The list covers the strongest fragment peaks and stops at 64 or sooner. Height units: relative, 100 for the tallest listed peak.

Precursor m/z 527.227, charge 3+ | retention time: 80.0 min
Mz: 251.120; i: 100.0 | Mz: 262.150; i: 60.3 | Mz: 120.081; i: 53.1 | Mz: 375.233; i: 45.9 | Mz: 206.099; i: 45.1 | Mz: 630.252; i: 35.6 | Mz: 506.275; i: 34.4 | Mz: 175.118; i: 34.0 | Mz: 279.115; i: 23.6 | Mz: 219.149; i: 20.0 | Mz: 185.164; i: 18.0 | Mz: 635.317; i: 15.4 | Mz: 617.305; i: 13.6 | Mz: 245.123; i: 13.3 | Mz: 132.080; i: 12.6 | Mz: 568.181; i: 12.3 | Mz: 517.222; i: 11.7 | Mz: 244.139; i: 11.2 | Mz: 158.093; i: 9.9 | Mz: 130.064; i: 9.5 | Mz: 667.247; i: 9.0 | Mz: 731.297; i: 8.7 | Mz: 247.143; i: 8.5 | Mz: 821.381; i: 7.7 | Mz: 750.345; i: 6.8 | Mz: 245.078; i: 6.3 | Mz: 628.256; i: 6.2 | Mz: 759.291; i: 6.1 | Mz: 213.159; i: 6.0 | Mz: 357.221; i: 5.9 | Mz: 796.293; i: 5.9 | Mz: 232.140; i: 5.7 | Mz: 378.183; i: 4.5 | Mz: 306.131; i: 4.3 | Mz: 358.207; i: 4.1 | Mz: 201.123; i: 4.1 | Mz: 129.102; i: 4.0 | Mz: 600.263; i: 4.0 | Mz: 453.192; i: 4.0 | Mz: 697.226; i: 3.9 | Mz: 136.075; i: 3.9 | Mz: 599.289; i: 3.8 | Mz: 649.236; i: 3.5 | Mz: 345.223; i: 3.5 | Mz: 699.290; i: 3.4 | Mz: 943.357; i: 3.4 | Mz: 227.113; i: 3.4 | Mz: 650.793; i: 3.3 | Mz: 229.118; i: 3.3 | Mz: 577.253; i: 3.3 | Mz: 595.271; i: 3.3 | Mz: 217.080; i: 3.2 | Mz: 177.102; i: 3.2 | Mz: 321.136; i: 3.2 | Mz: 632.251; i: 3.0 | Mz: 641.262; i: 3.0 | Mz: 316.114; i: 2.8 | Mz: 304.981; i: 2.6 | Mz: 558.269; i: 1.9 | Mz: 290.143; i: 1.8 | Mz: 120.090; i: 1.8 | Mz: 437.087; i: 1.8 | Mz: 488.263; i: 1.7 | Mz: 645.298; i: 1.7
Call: MFVLDEADEMLSR with an aluminium ion in place of three protons (+23.958 Da) (unlocalised) [90%]
Neutral mass: 1578.659 Da
Fragment matches: 120.081 imm F; 158.093 y1-NH3; 175.118 y1; 185.164 internal VL-CO; 201.123 internal LS; 213.159 internal VL; 217.080 internal DE-CO; 219.149 internal FV-CO; 244.139 y2-H2O; 245.078 internal DE; 245.123 y2-NH3; 247.143 internal FV; 251.120 a2; 262.150 y2; 279.115 b2; 316.114 internal EAD; 357.221 y3-H2O; 358.207 y3-NH3; 375.233 y3; 378.183 b3; 488.263 y4-H2O; 506.275 y4; 617.305 y5-H2O; 630.252 b5; 635.317 y5; 731.297 a6; 750.345 y6; 759.291 b6; 821.381 y7

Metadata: Organism(s): Mus musculus. Experimental condition: material: male germ cells; fraction: fraction 1. The protease here was trypsin. Mass spectrometer: Q Exactive HF. Fragmentation method: HCD.